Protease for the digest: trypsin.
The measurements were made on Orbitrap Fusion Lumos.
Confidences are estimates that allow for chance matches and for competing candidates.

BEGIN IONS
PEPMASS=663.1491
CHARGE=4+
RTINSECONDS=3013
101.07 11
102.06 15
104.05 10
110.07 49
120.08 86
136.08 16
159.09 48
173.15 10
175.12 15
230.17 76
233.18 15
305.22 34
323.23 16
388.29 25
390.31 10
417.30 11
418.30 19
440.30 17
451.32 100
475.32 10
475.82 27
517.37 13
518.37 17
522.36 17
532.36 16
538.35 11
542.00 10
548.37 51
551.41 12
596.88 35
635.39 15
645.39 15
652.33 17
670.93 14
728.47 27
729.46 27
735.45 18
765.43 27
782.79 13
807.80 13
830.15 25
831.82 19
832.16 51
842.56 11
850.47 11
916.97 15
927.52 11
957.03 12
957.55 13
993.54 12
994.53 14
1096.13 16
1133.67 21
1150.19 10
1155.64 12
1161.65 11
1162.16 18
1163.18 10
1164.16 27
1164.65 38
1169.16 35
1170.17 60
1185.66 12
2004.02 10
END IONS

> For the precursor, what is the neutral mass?
Take the m/z, subtract 1.00728, multiply what remains by 4, and you get 2648.567 Da.

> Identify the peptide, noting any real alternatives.
[+304.2071]-K[+304.2071]AAALEFLNRFEEAK[+304.2071] (almost certain)

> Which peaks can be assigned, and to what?
imm(E) = 102.06; imm(F) = 120.08; cleaved tag = 305.22; b3^2+ = 440.30; y1 = 451.32; b4^2+ = 475.82; y2 = 522.36; b5^2+ = 532.36; b6^2+ = 596.88; y11^2+ = 850.47; y5 = 927.52; y14^2+ = 957.03

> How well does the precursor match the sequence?
The m/z calculates to 663.1441, so the error is +7.6 ppm.

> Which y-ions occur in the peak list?
y1, y2, y5, y11 and y14.

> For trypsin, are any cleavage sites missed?
2 missed, following K1 and R10.